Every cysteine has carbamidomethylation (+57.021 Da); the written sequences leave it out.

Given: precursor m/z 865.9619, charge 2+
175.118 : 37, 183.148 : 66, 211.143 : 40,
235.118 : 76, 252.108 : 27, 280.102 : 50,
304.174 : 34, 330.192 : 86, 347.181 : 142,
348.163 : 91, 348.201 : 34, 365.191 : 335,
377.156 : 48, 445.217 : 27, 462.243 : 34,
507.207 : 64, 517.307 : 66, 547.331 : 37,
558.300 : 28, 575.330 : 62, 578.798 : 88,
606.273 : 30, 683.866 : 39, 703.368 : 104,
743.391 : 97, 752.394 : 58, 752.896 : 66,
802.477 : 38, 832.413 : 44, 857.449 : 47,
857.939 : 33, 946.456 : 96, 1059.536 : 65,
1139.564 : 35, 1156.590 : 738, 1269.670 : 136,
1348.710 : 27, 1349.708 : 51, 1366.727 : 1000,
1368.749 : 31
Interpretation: LNHPLPLNEGEALASR
Conf.: very strong
Other contenders: none
Modifications: none | Molecular formula: C75H123N23O24 | Theoretical neutral mass: 1729.9111 Da | Share of listed intensity explained: 90% | Backbone bonds with an ion: 10 of 15 | Protein match: ANK (MEDL_67026, A0A8S3VL63) | Residues: 1246-1261 | Protein's organism: Mytilus edulis | Observed mass: 1729.909 Da
Marked peaks: y1 = 175.118; y5 = 517.307; y7 = 703.368; y8 = 832.413; y9 = 946.456; y10 = 1059.536; y11 = 1156.590; y11^2+ = 578.798; y12 = 1269.670; y13 = 1366.727; y13^2+ = 683.866; y14^2+ = 752.394; b3 = 365.191; b4 = 462.243; b5 = 575.330; y11-NH3 = 1139.564; y13-H2O = 1348.710; y13-NH3 = 1349.708; y14-H2O^2+ = 743.391; b3-H2O = 347.181; b3-NH3 = 348.163; b4-NH3 = 445.217; b5-NH3 = 558.300; a5 = 547.331; p-NH3^2+ = 857.449; internal-PL-CO = 183.148; internal-PL = 211.143; internal-HP = 235.118; internal-NH = 252.108; internal-HPL = 348.201; y14^2+ iso1 = 752.896

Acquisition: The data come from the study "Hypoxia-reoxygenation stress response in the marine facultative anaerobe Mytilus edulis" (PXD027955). The biological source of the sample is Mytilus edulis. The sample: material: digestive gland mitochondria; extract: phosphoprotein enrichment; treatment: hypoxia-reoxygenation (10 min anoxia, 15 min reoxygenation). The proteins underwent trypsin digestion. Instrument used: Q Exactive.